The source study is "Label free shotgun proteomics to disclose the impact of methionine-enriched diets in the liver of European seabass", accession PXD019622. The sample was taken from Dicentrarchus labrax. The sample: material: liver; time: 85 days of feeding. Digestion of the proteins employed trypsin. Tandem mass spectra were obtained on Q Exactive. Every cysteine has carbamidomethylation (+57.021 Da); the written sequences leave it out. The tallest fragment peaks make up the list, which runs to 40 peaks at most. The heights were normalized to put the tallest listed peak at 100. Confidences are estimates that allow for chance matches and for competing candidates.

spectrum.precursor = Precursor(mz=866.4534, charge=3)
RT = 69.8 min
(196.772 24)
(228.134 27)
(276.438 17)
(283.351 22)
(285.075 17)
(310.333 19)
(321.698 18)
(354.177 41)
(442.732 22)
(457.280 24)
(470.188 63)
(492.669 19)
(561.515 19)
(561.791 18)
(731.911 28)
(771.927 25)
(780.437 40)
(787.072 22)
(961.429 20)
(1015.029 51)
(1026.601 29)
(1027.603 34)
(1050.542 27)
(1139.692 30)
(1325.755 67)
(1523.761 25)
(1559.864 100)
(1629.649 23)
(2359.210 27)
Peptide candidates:
#1 VQGNVAPEQDPHGELQGQNVLIVR 90%
Modified residues: none
Theoretical neutral mass: 2596.3358 Da
Precursor error: +1.0 ppm
Bond coverage: 8 of 23
Protein match: Spermatogenesis associated 20 (spata20, A0A8C4F973)
Position in protein: 465-488
Organism: Dicentrarchus labrax
Annotation: 228.134: b2 | 470.188: PEQD internal | 731.911: y13^2+ | 771.927: y14-NH3^2+ | 780.437: y14^2+ | 1015.029: y18^2+ | 1026.601: y9 | 1027.603: y9 iso1 | 1050.542: y19^2+ | 1139.692: y10 | 1325.755: y12 | 1559.864: y14